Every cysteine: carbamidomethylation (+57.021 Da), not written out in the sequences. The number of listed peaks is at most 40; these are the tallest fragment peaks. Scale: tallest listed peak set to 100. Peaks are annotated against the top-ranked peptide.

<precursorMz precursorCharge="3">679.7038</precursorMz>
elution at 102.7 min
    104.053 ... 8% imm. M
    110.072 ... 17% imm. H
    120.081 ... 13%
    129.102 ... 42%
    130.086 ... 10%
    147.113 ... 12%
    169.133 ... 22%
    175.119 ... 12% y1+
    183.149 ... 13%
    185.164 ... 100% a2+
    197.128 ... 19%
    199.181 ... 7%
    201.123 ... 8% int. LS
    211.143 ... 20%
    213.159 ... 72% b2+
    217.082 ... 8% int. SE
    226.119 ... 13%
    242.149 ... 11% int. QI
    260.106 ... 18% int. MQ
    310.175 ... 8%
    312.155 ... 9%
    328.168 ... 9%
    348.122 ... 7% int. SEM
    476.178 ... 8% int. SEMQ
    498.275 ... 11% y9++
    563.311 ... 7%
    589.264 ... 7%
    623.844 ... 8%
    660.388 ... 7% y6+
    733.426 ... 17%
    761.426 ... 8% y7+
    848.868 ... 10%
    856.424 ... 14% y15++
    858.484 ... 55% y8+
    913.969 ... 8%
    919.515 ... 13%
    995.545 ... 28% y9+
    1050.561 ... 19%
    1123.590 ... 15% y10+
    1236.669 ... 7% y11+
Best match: VLLSEMQIQHPTAVMIAR
Certainty: confident, 99%
Next best: none
Monoisotopic mass: 2036.0911 Da
Bonds covered: 9 of 17
From protein: T-complex protein 1 subunit zeta (DASC09_010120, A0AAV5QG01)
Residues: 62-79
Order taken from the database: V1-L2, S4-Q7, A13-A17

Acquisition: Source species: Saccharomycopsis capsularis. Sample details: strain: NRRL Y-17639; genotype: tRNA-Leu(CAG) deletion; material: cells; treatment: sporulation condition; medium: YM agar; time: 24 days at 25 °C. Protease: trypsin. The spectra come from Q Exactive, and fragmentation was by HCD.